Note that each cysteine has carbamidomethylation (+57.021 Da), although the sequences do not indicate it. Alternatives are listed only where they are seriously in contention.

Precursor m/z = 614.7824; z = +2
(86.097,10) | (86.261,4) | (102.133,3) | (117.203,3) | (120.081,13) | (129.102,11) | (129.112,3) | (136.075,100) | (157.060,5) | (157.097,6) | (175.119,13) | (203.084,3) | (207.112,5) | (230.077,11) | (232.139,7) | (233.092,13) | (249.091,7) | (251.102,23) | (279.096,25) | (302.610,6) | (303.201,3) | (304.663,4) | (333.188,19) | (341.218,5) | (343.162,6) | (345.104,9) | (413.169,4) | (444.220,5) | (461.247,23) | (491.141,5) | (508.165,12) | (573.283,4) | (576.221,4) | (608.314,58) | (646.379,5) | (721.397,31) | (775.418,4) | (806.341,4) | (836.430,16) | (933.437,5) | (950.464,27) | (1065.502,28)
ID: YDNDLFQTGR
Posterior probability: 0.99
Modifications: none
Monoisotopic mass: 1227.5520 Da
Precursor mass error: -1.4 ppm
Observed mass: 1227.550 Da
Order not shown by the fragments: none
Fragment assignments: 86.097 imm(L/I), 120.081 imm(F), 129.112 imm(R), 136.075 imm(Y), 175.119 y1, 230.077 int. DN, 232.139 y2, 251.102 a2, 279.096 b2, 304.663 y5(2+), 333.188 y3, 343.162 int. NDL, 345.104 int. DND, 444.220 y4-NH3, 461.247 y4, 491.141 b4-NH3, 508.165 b4, 608.314 y5, 721.397 y6, 836.430 y7, 933.437 y8-NH3, 950.464 y8, 1065.502 y9

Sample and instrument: The biological source of the sample is Aspergillus brasiliensis CBS 101740. Recorded for this sample: strain: CBS 101740; material: conidia; treatment: untreated control; dose: 0 J/cm2. Proteins were subjected to digestion with trypsin. Spectrometer: Q Exactive HF.